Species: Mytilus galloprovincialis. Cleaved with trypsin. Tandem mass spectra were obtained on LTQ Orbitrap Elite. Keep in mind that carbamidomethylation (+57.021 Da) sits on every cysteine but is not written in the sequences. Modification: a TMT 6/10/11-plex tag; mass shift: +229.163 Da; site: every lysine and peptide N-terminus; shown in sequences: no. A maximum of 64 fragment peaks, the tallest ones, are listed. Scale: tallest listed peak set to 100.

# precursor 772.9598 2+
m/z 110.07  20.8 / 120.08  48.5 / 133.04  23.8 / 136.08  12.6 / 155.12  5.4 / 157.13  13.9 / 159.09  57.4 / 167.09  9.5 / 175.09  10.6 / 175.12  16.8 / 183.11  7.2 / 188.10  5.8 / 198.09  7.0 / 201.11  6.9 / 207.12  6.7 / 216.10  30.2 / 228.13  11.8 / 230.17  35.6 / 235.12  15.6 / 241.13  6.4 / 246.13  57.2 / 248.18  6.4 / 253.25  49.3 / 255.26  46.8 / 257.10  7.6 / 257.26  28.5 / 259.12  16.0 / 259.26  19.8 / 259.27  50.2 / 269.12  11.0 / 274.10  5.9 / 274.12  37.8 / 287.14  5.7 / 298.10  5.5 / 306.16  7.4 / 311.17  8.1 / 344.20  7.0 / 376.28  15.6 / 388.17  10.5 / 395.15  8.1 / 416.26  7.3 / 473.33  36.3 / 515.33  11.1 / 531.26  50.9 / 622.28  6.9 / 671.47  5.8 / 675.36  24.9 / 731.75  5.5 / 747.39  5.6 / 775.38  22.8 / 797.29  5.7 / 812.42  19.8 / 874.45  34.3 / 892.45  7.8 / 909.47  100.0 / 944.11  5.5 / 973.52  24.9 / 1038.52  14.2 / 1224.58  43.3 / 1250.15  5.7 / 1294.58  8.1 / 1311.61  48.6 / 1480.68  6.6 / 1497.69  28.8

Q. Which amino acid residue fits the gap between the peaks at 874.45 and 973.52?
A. The peaks are 99.07 apart, matching valine (V) with residue mass 99.07.

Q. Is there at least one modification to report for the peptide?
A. No, none to report.

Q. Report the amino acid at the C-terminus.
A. The residue is lysine (K).

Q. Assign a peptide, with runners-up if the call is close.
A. GEDPFVVVPK (confidence 0.99)

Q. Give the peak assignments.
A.
120.08  F immonium
230.17  intact tag
376.28  y1
473.33  y2
531.26  b3
671.47  y4
747.39  a5
775.38  b5
874.45  b6
973.52  b7

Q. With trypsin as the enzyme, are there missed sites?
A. There are none.

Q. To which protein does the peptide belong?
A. PAN2 (A0A126Q9B5), residues 495 to 504 (shared; other genes: 1).